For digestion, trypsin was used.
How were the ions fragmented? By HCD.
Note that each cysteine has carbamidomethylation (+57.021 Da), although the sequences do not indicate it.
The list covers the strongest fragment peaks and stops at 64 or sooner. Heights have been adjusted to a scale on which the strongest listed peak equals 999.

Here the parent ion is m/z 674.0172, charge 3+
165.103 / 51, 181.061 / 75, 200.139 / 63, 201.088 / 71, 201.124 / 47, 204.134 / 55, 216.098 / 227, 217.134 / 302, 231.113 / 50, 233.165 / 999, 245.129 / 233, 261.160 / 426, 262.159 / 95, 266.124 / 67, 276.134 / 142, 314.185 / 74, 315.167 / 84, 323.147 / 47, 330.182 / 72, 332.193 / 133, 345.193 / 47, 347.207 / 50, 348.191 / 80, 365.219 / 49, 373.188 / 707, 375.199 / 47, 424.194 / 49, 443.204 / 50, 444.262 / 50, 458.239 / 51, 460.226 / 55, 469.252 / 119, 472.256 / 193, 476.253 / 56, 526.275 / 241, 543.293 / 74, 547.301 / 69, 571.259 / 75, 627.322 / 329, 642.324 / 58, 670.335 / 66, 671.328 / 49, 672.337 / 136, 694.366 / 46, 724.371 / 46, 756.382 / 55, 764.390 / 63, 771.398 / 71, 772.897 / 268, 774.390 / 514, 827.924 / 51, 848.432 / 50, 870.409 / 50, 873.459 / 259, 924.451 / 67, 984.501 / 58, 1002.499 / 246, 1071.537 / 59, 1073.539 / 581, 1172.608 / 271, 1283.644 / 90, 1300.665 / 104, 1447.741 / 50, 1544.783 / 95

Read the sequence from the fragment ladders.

Precursor m/z 674.0172 at 3+ works out to 2019.030 Da neutral mass.

y series from the C-terminal end, starting value H2O + H+ (19.018):
y2 204.134: +185.116 = possibly G + K (order not shown)
y3 332.193: +128.059 = Q
y4 469.252: +137.059 = H
y5 526.275: +57.023 = G
y6 627.322: +101.047 = T
y7 774.390: +147.068 = F
y8 873.459: +99.069 = V
y9 1002.499: +129.040 = E
y10 1073.539: +71.040 = A
y11 1172.608: +99.069 = V
y12 1300.665: +128.057 = Q
y13 1447.741: +147.076 = F
y14 1544.783: +97.042 = P
Remaining mass between the last y ion and MH+: 475.25 = an unread stretch

With a proton (1.007) as the starting point, the b ladder from the N-terminus reads:
b2 261.160: +260.153 = possibly F + L/I (order not shown)
b3 348.191: +87.031 = S
b4 476.253: +128.062 = Q
b ion 848.432: +372.179 = an unread stretch

Sequence with mass gaps: [260.153 Da]SQPFQVAEVFTGHQ[185.116 Da].

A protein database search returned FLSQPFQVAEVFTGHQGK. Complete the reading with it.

260.153 = FL (calculated 260.152)
185.116 = GK (calculated 185.116)
Calculated mass 2019.021 Da; observed 2019.030 Da.

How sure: 0.99
Peak labels: 201.088 = internal-AE, 201.124 = internal-LS, 204.134 = y2, 216.098 = internal-SQ, 217.134 = internal-PF-CO, 233.165 = a2, 245.129 = internal-PF, 261.160 = b2, 266.124 = internal-HQ, 276.134 = internal-FQ, 314.185 = y3-H2O, 315.167 = y3-NH3, 323.147 = internal-GHQ, 330.182 = b3-H2O, 332.193 = y3, 348.191 = b3, 373.188 = internal-QPF, 424.194 = internal-TGHQ, 443.204 = internal-FTGH, 458.239 = b4-H2O, 469.252 = y4, 472.256 = internal-PFQV, 476.253 = b4, 526.275 = y5, 543.293 = internal-PFQVA, 627.322 = y6, 642.324 = y12-NH3++, 672.337 = internal-PFQVAE, 724.371 = y13++, 756.382 = y7-H2O, 764.390 = y14-NH3++, 772.897 = y14++, 774.390 = y7, 827.924 = y15-H2O++, 848.432 = b7, 873.459 = y8, 1002.499 = y9, 1073.539 = y10, 1172.608 = y11, 1283.644 = y12-NH3, 1300.665 = y12, 1447.741 = y13, 1544.783 = y14